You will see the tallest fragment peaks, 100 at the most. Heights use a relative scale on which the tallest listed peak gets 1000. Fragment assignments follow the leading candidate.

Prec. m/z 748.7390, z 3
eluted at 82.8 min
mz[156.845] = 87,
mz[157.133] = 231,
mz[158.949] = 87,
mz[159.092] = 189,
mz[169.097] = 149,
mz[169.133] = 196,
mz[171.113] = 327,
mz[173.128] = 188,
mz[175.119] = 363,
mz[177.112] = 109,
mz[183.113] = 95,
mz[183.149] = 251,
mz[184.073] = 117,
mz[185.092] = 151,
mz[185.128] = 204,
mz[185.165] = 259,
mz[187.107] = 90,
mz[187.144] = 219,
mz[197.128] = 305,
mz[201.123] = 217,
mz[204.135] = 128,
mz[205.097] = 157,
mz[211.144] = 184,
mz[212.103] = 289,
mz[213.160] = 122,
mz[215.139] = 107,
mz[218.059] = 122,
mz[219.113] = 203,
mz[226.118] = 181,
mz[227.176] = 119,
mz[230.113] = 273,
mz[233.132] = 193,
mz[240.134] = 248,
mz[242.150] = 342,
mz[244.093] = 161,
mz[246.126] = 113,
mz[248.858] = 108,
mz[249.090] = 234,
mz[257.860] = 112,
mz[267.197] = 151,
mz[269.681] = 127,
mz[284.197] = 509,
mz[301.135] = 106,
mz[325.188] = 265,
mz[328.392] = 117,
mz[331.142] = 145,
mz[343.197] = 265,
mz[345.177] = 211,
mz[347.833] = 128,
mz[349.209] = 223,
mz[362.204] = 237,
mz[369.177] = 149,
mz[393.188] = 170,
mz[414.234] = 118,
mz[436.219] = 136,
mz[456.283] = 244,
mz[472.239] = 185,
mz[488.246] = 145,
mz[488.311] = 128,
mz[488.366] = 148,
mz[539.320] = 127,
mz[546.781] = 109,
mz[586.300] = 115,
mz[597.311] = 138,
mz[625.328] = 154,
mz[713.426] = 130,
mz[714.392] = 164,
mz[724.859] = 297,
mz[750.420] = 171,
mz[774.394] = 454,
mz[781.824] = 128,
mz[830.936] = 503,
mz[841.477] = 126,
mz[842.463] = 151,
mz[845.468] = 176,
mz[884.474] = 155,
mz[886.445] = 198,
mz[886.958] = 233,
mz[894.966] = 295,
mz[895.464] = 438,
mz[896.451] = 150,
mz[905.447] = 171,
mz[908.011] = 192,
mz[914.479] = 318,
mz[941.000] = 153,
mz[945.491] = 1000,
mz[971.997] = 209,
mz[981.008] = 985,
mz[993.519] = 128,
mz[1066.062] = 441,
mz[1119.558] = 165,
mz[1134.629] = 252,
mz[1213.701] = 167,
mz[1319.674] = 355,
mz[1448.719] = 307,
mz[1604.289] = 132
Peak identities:
y3 362.204
y8 1119.558
y10 1319.674
y11 1448.719
y11^2 724.859
y12^2 774.394
y13^2 830.936
y14^2 894.966
y15^2 945.491
y16^2 981.008
y18^2 1066.062
b2 171.113
b3 284.197
b5 456.283
y3-NH3 345.177
y14-NH3^2 886.445
y16-H2O^2 971.997
b13-NH3^2 714.392
int(GLA) 242.150
int(TQL-H2O) 325.188
int(TQL) 343.197
int(LATQ) 414.234
y14^2 isotope 895.464
Possible identities:
  LGLATQLVESIYRFYQSQK (0.99)
Molecular formula: C103H162N26O30 | Precursor error: +0.1 ppm | Intensity explained: 41% | Bond coverage: 11 of 18 | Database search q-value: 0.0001 | Order not fixed by the main ion series: S10-I11, Y12-Q16, S17-K19

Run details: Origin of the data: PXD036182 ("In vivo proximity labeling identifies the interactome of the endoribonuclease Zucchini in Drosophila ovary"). Sampled organism(s): Drosophila melanogaster. Proteins were subjected to digestion with trypsin. Acquisition details: instrument Orbitrap Eclipse, fragmentation HCD.